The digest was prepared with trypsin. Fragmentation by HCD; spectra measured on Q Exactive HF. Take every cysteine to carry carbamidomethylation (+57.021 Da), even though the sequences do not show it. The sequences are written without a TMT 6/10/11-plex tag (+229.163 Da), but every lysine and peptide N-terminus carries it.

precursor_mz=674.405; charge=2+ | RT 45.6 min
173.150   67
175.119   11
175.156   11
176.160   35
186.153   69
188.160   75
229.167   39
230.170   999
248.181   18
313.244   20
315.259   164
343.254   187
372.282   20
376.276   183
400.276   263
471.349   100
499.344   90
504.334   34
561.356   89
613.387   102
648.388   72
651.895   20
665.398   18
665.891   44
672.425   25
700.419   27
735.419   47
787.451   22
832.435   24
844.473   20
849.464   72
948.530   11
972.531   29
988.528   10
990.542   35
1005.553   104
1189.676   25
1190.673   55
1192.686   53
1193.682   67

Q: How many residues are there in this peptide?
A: Residues: 9.

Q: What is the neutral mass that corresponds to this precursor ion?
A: 1346.795 Da [(m/z − 1.00728) × 2].

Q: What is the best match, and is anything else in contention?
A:
1. LGVNSSGQK (confidence 99%)

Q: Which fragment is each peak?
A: cleaved tag = 230.170, a(1) = 315.259, b(1) = 343.254, a(2) = 372.282, y(1) = 376.276, b(2) = 400.276, a(3) = 471.349, b(3) = 499.344, y(2) = 504.334, y(3) = 561.356, b(4) = 613.387, y(4) = 648.388, p-H2O++ = 665.398, p-NH3++ = 665.891, a(5) = 672.425, b(5) = 700.419, y(5) = 735.419, b(6) = 787.451, y(6)-NH3 = 832.435, b(7) = 844.473, y(6) = 849.464, y(7) = 948.530, b(8) = 972.531, y(8)-NH3 = 988.528, y(8) = 1005.553

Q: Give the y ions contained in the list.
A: y1, y2, y3, y4, y5, y6, y7 and y8.

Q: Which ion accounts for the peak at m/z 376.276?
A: m/z 376.276: y(1), the last residue (K), charge 1+.

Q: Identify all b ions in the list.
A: b1, b2, b3, b4, b5, b6, b7 and b8.